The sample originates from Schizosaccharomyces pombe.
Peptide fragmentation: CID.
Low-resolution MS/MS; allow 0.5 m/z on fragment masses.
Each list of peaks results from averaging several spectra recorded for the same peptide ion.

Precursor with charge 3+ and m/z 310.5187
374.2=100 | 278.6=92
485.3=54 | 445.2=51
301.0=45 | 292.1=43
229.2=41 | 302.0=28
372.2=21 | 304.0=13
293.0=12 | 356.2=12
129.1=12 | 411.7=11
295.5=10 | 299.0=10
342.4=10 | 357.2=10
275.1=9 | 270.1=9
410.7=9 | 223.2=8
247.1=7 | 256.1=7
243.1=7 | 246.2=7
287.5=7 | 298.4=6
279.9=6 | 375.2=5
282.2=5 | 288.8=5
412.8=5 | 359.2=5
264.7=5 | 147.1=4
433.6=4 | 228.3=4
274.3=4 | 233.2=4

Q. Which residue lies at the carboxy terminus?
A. The residue is lysine (K).

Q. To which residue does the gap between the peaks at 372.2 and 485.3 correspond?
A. gap=113.1; residue=leucine or isoleucine (L/I); residue mass=113.1

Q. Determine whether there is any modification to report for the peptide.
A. Nope.

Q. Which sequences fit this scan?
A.
1. KENIAQVK, almost certain, 99%

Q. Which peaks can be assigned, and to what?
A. y1-18 at 129.1, y1 at 147.1, y4(2+) at 223.2, b4(2+) at 243.1, y2 at 246.2, b5(2+) at 278.6, y5(2+) at 279.9, y3-18 at 356.2, b3 at 372.2, y3 at 374.2, y3 M+1 at 375.2, y4 at 445.2, b4 at 485.3

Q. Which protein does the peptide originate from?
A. Fructose-bisphosphate aldolase (fba1, P36580), residues 150 to 157.

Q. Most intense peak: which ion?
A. m/z: 374.2 | Ion: y3 | Description: the last 3 residues (QVK), charge 1+

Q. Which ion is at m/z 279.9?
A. The ion observed at m/z 279.9 is y5(2+). It represents the last 5 residues (IAQVK), charge 2+.